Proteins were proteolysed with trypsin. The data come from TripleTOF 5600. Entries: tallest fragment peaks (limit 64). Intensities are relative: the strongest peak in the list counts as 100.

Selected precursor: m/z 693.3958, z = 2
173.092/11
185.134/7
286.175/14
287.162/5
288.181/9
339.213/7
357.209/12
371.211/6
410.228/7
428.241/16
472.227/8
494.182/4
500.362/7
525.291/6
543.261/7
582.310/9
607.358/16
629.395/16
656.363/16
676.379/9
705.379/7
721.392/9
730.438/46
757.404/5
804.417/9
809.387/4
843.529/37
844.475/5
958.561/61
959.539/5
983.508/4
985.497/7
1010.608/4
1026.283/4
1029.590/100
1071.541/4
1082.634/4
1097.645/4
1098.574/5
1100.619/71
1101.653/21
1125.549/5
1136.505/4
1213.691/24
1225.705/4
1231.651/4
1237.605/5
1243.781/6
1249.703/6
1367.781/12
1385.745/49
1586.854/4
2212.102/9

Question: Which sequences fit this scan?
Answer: TALAADITEVLIR
How sure: very strong

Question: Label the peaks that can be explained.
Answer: b2 = 173.092, b3 = 286.175, b4-H2O = 339.213, b4 = 357.209, b5-H2O = 410.228, b5 = 428.241, y4 = 500.362, b6 = 543.261, y11 2+ = 607.358, y5 = 629.395, b7 = 656.363, y6 = 730.438, b8 = 757.404, y7 = 843.529, y8 = 958.561, b10 = 985.497, y9 = 1029.590, y10-H2O = 1082.634, b11 = 1098.574, y10 = 1100.619, y11 = 1213.691

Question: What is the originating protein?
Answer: Tautomerase PptA (pptA, A6T9Q5), residues 19 to 31.

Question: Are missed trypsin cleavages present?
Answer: There are none.

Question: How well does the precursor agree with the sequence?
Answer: The calculated m/z is 693.4036, so the error is -11.2 ppm.

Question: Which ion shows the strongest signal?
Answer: The peak at m/z 1029.590 is y9: the last 9 residues (ADITEVLIR), charge 1+.